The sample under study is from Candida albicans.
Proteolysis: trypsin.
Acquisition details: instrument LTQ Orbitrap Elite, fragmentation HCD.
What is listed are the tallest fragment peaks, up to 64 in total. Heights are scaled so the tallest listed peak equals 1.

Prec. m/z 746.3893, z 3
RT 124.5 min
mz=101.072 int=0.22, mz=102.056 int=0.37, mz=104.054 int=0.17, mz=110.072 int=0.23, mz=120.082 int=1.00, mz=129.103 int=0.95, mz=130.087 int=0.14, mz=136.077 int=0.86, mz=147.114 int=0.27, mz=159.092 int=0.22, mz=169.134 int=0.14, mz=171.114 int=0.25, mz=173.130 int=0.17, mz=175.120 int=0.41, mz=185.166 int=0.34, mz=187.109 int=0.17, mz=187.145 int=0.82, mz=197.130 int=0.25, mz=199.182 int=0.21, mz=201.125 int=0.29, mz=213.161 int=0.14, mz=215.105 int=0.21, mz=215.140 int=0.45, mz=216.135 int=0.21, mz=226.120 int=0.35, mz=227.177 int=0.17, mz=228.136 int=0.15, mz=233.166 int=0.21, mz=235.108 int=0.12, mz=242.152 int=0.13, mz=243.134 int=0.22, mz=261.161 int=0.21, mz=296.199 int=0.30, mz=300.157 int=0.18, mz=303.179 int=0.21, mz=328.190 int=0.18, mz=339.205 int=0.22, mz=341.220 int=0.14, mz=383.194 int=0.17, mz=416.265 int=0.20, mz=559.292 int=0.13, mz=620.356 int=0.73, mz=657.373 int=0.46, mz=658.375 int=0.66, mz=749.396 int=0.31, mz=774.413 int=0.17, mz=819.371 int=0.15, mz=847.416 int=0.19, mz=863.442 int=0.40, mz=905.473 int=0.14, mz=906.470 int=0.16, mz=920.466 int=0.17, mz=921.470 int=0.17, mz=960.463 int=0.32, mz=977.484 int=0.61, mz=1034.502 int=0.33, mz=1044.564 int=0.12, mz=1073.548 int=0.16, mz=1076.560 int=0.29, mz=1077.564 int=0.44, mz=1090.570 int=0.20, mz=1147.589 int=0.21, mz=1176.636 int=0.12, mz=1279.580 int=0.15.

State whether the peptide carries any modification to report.
None to report.

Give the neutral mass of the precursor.
2236.146 Da, which is the difference m/z − 1.00728 multiplied by 3.

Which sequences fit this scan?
{"SKPQLGYMELLNNEGFLQR": "99%"}

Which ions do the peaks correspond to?
y1 at 175.12; y2 at 303.18; y3 at 416.27; y5 at 620.36; y6 at 749.40; y7 at 863.44; y8 at 977.48; y9 at 1090.57; b2 at 216.14; b7 at 774.41; b9 at 1034.50; b10 at 1147.59; y8-NH3 at 960.46; y9-NH3 at 1073.55; int(PQL) at 339.21; int(LLN) at 341.22; int(PQLGY) at 559.29; Q immonium at 101.07; E immonium at 102.06; M immonium at 104.05; F immonium at 120.08; Y immonium at 136.08

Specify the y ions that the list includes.
y1, y2, y3, y5, y6, y7, y8 and y9.

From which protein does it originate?
Uncharacterized protein (CAALFM_C205220CA, A0A1D8PHC5), residues 185 to 203.